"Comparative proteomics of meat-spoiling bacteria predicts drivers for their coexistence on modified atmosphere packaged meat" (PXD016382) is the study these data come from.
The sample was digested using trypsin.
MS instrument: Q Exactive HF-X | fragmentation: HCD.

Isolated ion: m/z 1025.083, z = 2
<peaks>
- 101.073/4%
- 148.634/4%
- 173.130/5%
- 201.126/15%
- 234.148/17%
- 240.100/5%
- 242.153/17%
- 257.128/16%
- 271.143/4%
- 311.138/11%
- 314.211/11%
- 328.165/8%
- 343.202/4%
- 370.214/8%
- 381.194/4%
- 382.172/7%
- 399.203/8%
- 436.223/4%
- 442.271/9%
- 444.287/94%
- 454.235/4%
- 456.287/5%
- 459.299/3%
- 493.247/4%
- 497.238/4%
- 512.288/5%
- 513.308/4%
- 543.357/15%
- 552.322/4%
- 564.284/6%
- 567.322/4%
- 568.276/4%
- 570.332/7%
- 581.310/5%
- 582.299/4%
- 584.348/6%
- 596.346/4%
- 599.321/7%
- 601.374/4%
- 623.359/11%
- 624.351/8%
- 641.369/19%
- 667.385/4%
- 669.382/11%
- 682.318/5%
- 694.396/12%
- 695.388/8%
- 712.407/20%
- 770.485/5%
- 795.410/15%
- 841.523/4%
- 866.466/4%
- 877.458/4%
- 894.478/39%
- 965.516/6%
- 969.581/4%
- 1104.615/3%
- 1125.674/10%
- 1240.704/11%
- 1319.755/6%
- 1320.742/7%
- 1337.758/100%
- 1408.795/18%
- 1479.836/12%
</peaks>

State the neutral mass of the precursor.
Subtract 1.00728 from the m/z and multiply the result by 2: 2048.151 Da.

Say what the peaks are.
101.073 (immonium Q) | 173.130 (a2) | 201.126 (b2) | 234.148 (y2) | 242.153 (int(IQ)) | 257.128 (int(QQ)) | 271.143 (int(QAA)) | 314.211 (b3) | 328.165 (int(QQA)) | 370.214 (int(IQQ)) | 399.203 (int(QQAA)) | 442.271 (b4) | 444.287 (y4) | 497.238 (int(PN[Deamidated]GVQ)) | 543.357 (y5) | 552.322 (b5-H2O) | 568.276 (int(PN[Deamidated]GVQA)) | 570.332 (b5) | 623.359 (b6-H2O) | 641.369 (b6) | 669.382 (y13++) | 694.396 (b7-H2O) | 712.407 (b7) | 770.485 (y7) | 841.523 (y8) | 969.581 (y9) | 1125.674 (y11) | 1240.704 (y12) | 1319.755 (y13-H2O) | 1320.742 (y13-NH3) | 1337.758 (y13) | 1408.795 (y14) | 1479.836 (y15)

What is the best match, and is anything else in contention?
SLIQQAAPN[Deamidated]GVQANIVPISK (99%)